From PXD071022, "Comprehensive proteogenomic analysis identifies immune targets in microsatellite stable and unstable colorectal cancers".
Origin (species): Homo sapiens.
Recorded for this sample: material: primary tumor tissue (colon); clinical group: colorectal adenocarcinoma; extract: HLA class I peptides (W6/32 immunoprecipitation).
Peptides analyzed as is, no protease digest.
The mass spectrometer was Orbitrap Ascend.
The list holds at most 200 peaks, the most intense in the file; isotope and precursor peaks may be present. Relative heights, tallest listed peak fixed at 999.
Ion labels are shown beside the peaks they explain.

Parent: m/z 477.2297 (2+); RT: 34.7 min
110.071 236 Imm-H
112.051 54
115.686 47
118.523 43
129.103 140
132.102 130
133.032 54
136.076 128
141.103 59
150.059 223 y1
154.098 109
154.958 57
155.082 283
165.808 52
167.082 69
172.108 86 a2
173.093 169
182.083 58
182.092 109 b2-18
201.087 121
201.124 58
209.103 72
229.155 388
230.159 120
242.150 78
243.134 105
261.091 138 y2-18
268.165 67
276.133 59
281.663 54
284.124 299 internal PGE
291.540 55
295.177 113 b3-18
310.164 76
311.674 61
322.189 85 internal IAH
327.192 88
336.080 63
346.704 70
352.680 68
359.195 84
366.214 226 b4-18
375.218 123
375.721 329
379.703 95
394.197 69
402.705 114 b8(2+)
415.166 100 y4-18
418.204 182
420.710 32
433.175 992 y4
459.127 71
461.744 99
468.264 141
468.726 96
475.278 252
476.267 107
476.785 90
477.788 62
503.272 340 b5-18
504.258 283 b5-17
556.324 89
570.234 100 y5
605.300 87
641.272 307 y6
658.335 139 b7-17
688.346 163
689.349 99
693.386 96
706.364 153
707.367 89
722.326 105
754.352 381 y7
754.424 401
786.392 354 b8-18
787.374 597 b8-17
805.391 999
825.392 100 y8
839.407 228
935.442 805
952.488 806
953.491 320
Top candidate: QAIAHPGEM
Reliability: confident
Runners-up: none in contention
Chemical formula: C40H64N12O13S
Mass error: +1.3 ppm
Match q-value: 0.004
Protein's organism: Homo sapiens
Measured neutral mass: 952.445 Da
Residues whose order the peaks leave open: P6-E8